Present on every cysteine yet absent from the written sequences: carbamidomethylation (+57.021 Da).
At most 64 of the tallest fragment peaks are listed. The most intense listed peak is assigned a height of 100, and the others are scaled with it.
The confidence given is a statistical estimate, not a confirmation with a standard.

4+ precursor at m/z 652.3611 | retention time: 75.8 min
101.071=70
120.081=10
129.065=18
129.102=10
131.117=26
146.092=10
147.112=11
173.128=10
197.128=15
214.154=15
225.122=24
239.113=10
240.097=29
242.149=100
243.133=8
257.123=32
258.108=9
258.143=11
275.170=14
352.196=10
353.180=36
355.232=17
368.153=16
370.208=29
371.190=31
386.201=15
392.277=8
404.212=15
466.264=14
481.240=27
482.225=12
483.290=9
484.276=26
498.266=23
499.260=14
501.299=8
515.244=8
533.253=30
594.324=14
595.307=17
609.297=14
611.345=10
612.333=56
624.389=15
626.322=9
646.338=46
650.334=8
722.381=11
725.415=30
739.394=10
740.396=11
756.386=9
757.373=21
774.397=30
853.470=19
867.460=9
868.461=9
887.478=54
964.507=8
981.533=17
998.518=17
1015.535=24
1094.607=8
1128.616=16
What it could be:
- LQLEQIQQLQQQLQLQLEEQK 99%
Mods: none
Elemental formula: C113H192N32O38
Calculated mass: 2605.4075 Da
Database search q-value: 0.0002
From protein: Protein bassoon (Bsn, O88737)
Taxon: Mus musculus
Precursor neutral mass: 2605.415 Da
Peak annotations:
- 101.071: immonium Q
- 129.102: y1-18
- 147.112: y1
- 214.154: a2
- 225.122: b2-17
- 240.097: int EQ-18
- 242.149: b2
- 243.133: int LE
- 257.123: int QQ
- 258.108: int EQ
- 258.143: y2-17
- 275.170: y2
- 353.180: int QLE-18
- 355.232: b3
- 370.208: int QIQ
- 371.190: int QLE
- 386.201: y3-18
- 404.212: y3
- 466.264: b4-18
- 483.290: int IQQL
- 484.276: b4
- 498.266: int QIQQ
- 515.244: y4-18
- 533.253: y4
- 594.324: b5-18
- 595.307: b5-17
- 612.333: b5
- 646.338: y5
- 725.415: b6
- 756.386: y6-18
- 757.373: y6-17
- 774.397: y6
- 853.470: b7
- 868.461: y14-18(2+)
- 887.478: y7
- 964.507: b8-17
- 981.533: b8
- 998.518: y8-17
- 1015.535: y8
- 1094.607: b9
- 1128.616: y9

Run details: Species in the dataset: Mus musculus and Rattus norvegicus. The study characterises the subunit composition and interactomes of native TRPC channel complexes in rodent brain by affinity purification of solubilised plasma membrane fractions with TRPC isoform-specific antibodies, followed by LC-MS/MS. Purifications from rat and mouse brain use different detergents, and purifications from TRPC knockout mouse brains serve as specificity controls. The sample: material: brain plasma membrane-enriched fraction; genotype: TRPC1 knockout; treatment: affinity purification with anti-TRPC1 antibodies (1A+1B); extract: solubilised in ComplexioLyte CL-91. Protease for the digest: trypsin.